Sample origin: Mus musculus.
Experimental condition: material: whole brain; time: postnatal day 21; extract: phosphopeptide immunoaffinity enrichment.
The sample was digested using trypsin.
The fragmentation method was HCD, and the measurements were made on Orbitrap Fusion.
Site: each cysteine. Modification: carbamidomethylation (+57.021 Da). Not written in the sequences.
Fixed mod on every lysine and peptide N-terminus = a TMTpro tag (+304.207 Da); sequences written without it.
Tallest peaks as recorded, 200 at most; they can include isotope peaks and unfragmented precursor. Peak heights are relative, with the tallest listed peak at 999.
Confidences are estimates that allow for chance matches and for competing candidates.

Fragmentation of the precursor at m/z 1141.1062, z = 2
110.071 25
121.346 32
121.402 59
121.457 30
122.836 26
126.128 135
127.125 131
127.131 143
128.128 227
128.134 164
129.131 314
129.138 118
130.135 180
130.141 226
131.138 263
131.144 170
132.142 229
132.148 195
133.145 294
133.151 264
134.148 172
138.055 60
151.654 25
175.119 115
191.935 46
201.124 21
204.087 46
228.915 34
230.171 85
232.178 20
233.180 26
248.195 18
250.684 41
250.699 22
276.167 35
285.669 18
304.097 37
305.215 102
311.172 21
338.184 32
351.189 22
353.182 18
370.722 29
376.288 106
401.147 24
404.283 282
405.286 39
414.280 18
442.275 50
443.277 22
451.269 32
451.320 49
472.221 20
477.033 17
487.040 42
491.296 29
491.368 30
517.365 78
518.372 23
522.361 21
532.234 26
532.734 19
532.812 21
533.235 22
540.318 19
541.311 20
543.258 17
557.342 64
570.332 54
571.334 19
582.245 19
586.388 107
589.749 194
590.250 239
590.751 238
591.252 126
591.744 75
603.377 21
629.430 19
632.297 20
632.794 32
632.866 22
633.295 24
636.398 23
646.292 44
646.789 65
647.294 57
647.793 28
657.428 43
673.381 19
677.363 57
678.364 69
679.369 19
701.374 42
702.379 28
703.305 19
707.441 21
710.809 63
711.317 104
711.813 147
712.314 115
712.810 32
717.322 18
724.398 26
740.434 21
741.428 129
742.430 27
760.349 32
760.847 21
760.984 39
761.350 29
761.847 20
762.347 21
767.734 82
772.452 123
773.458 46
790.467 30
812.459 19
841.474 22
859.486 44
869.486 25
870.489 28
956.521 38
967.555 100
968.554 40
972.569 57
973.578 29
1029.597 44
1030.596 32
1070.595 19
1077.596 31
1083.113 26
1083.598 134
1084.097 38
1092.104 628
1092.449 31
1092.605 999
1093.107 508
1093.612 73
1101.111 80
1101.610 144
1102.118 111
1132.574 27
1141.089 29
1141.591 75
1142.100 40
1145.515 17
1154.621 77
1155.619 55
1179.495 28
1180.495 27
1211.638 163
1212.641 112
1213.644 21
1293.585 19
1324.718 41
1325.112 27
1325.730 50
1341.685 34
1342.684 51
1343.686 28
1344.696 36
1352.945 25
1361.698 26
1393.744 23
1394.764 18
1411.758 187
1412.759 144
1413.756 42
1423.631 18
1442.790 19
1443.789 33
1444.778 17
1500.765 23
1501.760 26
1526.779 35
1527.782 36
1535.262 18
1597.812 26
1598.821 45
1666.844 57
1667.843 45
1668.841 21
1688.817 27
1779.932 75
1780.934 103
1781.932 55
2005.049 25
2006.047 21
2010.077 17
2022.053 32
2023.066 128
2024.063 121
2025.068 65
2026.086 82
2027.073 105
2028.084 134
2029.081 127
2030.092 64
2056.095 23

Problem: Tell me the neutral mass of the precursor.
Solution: (m/z − 1.00728) × 2 = 2280.198 Da.

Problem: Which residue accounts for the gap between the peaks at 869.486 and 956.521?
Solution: The interval measures 87.035 and matches serine (S), residue mass 87.032.

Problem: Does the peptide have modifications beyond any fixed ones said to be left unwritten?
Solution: Yes. To be listed: phosphorylation on S3.

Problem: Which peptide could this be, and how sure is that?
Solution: VLS[+79.9663]ADSLGPTSGAPSPAITR
How sure: 90%
Lower-ranked matches: -

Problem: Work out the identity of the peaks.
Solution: 126.128 reporter | 127.125 reporter | 127.131 reporter | 128.128 reporter | 128.134 reporter | 129.131 reporter | 129.138 reporter | 130.135 reporter | 130.141 reporter | 131.138 reporter | 131.144 reporter | 132.142 reporter | 132.148 reporter | 133.145 reporter | 133.151 reporter | 134.148 reporter | 175.119 y_1 | 276.167 y_2 | 305.215 intact tag | 353.182 APSP internal | 376.288 a_1 | 404.283 b_1 | 405.286 b_1 isotope | 442.275 y_4-H2O | 443.277 y_4-H2O isotope | 517.365 b_2 | 518.372 b_2 isotope | 540.318 y_5-NH3 | 557.342 y_5 | 586.388 b_3-H3PO4 | 657.428 b_4-H3PO4 | 724.398 y_7-NH3 | 741.428 y_7 | 742.430 y_7 isotope | 772.452 b_5-H3PO4 | 773.458 b_5-H3PO4 isotope | 812.459 y_8 | 859.486 b_6-H3PO4 | 869.486 y_9 | 956.521 y_10 | 972.569 b_7-H3PO4 | 973.578 b_7-H3PO4 isotope | 1029.597 b_8-H3PO4 | 1030.596 b_8-H3PO4 isotope | 1092.104 p-H3PO4 2+ | 1092.605 p-H3PO4 2+ isotope | 1093.107 p-H3PO4 2+ 2nd isotope | 1093.612 p-H3PO4 2+ 3rd isotope | 1132.574 p-NH3 2+ | 1141.089 p 2+ | 1141.591 p 2+ isotope | 1142.100 p 2+ 2nd isotope | 1154.621 y_12 | 1155.619 y_12 isotope | 1211.638 y_13 | 1212.641 y_13 isotope | 1213.644 y_13 2nd isotope | 1324.718 y_14 | 1325.730 y_14 isotope | 1393.744 y_15-H2O | 1411.758 y_15 | 1412.759 y_15 isotope | 1413.756 y_15 2nd isotope | 1442.790 b_13-H3PO4 | 1443.789 b_13-H3PO4 isotope | 1526.779 y_16 | 1527.782 y_16 isotope | 1597.812 y_17 | 1598.821 y_17 isotope | 1666.844 y_18-H3PO4 | 1667.843 y_18-H3PO4 isotope | 1668.841 y_18-H3PO4 2nd isotope | 1779.932 y_19-H3PO4 | 1780.934 y_19-H3PO4 isotope | 1781.932 y_19-H3PO4 2nd isotope

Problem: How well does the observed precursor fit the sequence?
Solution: The mass error is +12.8 ppm, as the calculated m/z is 1141.0916.

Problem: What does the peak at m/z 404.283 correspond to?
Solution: m/z 404.283 is b_1: the first residue (V), charge 1+.